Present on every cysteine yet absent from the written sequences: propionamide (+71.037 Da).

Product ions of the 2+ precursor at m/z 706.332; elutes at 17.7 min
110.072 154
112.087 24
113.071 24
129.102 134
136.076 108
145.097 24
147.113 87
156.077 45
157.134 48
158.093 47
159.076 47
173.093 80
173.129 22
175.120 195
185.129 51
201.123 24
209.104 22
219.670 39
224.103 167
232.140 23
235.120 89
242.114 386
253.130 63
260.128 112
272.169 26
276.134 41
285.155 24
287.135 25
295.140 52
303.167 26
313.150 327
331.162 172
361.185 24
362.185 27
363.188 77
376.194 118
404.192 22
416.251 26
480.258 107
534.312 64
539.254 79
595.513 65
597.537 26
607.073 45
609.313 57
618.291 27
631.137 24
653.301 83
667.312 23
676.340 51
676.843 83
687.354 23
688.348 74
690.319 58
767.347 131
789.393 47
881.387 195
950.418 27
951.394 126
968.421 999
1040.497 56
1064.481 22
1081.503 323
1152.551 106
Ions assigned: y1 at 175.120; y4 at 376.194; y5 at 539.254; y6 at 653.301; y7 at 767.347; y8 at 881.387; y9 at 968.421; y10 at 1081.503; y11 at 1152.551; b2 at 159.076; b3 at 260.128; b4 at 331.162; y1-17 at 158.093; y9-18 at 950.418; y9-17 at 951.394; y10-17 at 1064.481; y12-18^2 at 618.291; b3-18 at 242.114; b4-18 at 313.150; a4 at 303.167; TA-28 internal at 145.097; AI-28 internal at 157.134; TA internal at 173.093; IS-28 internal at 173.129; AI internal at 185.129; IS internal at 201.123; imm. R-17 at 112.087; imm. Y at 136.076
Candidates:
  ASTAISNNNYGGSR (0.99)
Modified residues: none
Molecular formula: C56H90N20O23
Bonds covered: 10 of 13
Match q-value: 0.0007
Observed mass: 1410.649 Da
Peptide ends: one end was not made by the enzyme
Order not fixed by the main ion series: A1-S2, G11-S13

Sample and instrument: The sample was digested using trypsin. MS used: Q Exactive.